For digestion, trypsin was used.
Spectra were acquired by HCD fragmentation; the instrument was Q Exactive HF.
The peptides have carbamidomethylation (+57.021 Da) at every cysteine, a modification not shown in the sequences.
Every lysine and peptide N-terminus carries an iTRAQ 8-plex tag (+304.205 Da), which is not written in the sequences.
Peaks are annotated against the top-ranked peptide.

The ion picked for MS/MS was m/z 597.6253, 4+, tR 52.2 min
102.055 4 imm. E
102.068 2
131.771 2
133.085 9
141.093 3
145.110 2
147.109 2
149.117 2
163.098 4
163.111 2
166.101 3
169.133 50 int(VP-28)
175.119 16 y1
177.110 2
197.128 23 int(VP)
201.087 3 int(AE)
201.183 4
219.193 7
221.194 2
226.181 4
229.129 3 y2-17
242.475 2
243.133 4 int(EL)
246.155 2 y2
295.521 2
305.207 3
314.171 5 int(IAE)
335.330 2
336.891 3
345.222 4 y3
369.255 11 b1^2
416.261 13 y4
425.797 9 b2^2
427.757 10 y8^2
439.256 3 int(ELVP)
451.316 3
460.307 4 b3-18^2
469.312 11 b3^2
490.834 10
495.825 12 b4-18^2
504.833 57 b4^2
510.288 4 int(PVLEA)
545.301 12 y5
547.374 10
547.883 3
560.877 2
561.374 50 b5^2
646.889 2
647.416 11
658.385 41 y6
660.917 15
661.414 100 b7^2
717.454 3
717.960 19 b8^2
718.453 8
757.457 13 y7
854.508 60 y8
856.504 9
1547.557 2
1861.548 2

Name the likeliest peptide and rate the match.
KISAIAELVPVLEAVAR
Posterior probability: 99%
Also possible: none in contention

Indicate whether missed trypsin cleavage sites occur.
The sequence shows 1: after K1.

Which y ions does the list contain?
y1, y2, y3, y4, y5, y6, y7 and y8.